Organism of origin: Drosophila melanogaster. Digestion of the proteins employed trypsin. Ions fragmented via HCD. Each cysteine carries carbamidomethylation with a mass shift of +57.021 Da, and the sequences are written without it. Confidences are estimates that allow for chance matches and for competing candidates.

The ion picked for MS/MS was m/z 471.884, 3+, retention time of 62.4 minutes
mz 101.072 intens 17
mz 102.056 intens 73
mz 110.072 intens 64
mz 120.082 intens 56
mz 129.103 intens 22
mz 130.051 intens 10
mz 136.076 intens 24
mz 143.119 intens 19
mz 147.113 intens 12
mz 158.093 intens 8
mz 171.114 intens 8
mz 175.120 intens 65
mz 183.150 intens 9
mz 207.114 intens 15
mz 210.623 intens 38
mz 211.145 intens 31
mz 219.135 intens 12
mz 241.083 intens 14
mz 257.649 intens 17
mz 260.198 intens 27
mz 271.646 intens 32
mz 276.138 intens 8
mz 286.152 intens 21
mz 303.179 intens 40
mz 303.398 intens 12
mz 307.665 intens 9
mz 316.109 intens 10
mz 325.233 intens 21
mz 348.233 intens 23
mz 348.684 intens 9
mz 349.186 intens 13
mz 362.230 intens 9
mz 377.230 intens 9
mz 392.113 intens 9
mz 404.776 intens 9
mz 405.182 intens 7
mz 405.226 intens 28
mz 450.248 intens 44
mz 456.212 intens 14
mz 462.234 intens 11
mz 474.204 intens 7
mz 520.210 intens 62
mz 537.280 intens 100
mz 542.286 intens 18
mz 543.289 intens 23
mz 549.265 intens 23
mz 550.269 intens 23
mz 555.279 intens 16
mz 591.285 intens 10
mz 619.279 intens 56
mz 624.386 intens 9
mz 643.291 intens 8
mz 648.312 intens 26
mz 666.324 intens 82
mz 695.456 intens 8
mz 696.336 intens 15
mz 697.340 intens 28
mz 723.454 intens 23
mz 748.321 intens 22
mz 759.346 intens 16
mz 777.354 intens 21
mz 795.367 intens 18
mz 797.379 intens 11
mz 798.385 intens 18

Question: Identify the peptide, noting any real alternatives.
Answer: KM[+15.9949]EDVEESFQR [very strong]

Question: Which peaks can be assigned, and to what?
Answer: 175.120 is y1; 303.179 is y2; 450.248 is y3; 537.280 is y4; 666.324 is y5; 795.367 is y6; 276.138 is b2; 405.182 is b3; 520.210 is b4; 619.279 is b5; 748.321 is b6; 158.093 is y1-17; 286.152 is y2-17; 648.312 is y5-18; 777.354 is y6-18; 456.212 is b4-64; 555.279 is b5-64; 591.285 is a5; 392.113 is int. M[+15.9949]ED; 101.072 is Imm-Q; 102.056 is Imm-E; 120.082 is Imm-F
Apparently also in the isolation window: RTFHATFSTADR (3+, m/z 470.57): 405.226 is b3; 462.234 is y4; 542.286 is b4; 549.265 is y5; 696.336 is y6; 797.379 is y7